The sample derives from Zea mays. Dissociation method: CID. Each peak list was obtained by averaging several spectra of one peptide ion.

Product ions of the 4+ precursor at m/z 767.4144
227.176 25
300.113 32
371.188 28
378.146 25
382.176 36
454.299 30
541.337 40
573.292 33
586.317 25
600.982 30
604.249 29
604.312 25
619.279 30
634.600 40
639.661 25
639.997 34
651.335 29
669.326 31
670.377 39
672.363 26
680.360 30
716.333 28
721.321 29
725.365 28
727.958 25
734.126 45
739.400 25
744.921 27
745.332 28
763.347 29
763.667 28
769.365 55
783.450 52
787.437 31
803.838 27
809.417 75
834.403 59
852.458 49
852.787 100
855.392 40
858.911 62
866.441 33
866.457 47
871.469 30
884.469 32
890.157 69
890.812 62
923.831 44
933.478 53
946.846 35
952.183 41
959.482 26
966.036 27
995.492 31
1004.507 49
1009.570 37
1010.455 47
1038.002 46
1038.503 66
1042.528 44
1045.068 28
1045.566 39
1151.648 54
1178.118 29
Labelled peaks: 454.299 is y4, 541.337 is y5 +S, 670.377 is y6 +E, 783.450 is y7 +I, 1151.648 is y11, 809.417 is y15²⁺, 966.036 is y18²⁺ +TVI, 1009.570 is y19²⁺ +S, 1045.068 is y20²⁺ +A, 1178.118 is y22²⁺ +EH, 852.458 is y24³⁺ +TV, 890.157 is y25³⁺ +I, 952.183 is y27³⁺ +SV, 300.113 is b3 +DPS, 619.279 is b12²⁺, 725.365 is b14²⁺ +VI, 1042.528 is b20²⁺, 852.787 is y24³⁺ isotope, 1045.566 is y20²⁺ isotope
Peptide matches:
1) DPSVITVEHASTVIIEHSPAISIESPPLK: very strong
Modifications: none | Formula: C137H224N34O45 | Theoretical neutral mass: 3065.6285 Da | Order not shown by the fragments: D1-P2, T6-V7, E8-H9, V13-I14, I15-S18, P19-A20, I21-S22, P26-K29